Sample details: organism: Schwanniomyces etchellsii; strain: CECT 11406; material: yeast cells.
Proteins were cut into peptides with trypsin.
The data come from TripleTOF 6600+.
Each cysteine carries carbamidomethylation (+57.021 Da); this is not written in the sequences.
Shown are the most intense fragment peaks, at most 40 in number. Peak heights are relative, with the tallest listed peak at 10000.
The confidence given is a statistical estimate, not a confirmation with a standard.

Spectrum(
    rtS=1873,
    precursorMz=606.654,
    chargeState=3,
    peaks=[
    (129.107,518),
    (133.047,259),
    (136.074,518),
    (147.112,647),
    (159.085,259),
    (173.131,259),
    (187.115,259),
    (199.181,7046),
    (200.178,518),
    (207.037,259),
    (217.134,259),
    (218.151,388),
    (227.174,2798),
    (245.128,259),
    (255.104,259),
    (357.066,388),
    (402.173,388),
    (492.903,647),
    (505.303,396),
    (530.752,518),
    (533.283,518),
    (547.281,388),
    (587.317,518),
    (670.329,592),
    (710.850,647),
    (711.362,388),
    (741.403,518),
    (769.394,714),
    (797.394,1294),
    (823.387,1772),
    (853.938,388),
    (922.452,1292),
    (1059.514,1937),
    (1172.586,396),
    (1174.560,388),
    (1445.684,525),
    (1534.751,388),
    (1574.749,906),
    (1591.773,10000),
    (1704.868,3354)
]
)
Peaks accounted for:
147.112: y1+ +K
218.151: y2+ +A
547.281: y5+ +EEA
823.387: y7+ +FE
922.452: y8+ +V
1059.514: y9+ +H
1172.586: y10+ +I
710.850: y12++ +TF
1534.751: y13+ +N
1591.773: y14+ +G
1704.868: y15+ +I
227.174: b2+ +II
1574.749: y14-NH3+
199.181: a2+
Match: IIGNTFIHVFEEEAAK, secure, 99%
Elemental formula: C84H128N20O25
Calculated monoisotopic mass: 1816.9359 Da
Explained intensity: 73%
Bond coverage: 11 of 15
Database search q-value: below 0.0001
Neutral mass: 1816.940 Da
Residues whose order the peaks leave open: T5-F6, F10-E11, E12-A14